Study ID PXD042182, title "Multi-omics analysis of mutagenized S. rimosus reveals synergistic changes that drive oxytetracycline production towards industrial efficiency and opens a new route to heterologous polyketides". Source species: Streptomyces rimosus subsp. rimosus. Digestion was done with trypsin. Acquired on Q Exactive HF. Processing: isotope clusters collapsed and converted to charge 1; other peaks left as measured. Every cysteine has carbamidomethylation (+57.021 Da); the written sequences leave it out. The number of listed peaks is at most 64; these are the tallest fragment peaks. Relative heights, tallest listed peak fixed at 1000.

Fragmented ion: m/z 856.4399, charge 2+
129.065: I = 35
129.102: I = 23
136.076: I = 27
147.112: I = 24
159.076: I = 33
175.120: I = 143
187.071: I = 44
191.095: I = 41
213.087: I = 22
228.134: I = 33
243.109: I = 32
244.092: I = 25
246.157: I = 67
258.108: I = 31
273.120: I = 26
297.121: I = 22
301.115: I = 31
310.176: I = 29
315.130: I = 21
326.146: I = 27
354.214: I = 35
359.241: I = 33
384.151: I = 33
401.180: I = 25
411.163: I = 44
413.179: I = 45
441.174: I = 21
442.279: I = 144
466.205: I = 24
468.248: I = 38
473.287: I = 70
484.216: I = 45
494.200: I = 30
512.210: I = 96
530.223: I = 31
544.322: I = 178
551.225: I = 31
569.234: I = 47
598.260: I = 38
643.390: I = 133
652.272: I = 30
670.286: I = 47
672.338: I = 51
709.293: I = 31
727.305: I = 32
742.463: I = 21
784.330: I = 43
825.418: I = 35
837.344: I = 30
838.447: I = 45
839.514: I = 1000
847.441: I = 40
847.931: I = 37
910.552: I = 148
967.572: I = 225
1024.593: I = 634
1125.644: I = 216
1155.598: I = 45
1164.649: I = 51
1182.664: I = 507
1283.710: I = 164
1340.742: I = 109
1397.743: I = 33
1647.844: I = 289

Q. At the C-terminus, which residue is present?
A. Arginine, i.e. R.

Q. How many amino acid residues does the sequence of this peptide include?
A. Its length is 20 residues.

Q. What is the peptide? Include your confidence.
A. AGEGGGTGTGGAPVVANIAR (99%)

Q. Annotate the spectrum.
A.
839.51	y8
1024.59	y11
1182.66	y13
967.57	y10
1125.64	y12
544.32	y5
1283.71	y14
910.55	y9
175.12	y1
643.39	y6
1340.74	y15
512.21	b7-H2O
473.29	y4
246.16	y2
1164.65	y13-H2O
670.29	b9-H2O
569.23	b8-H2O
187.07	internal GE
411.16	b6-H2O
784.33	b11-H2O
847.44	prec-H2O++
847.93	prec-NH3++
129.07	b2
228.13	internal NI
359.24	y3
159.08	internal GT
1397.74	y16
727.31	b10-H2O
530.22	b7
258.11	b3
301.12	internal GEGG
273.12	internal GGGT
244.09	internal GEG
297.12	b4-H2O
315.13	b4
742.46	y7

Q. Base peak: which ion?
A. m/z 839.514 = y8; the last 8 residues (PVVANIAR), charge 1+.

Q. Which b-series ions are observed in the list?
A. b2, b3, b4 and b7.

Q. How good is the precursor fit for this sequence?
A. Calculation gives m/z 856.4397, hence an error of +0.2 ppm.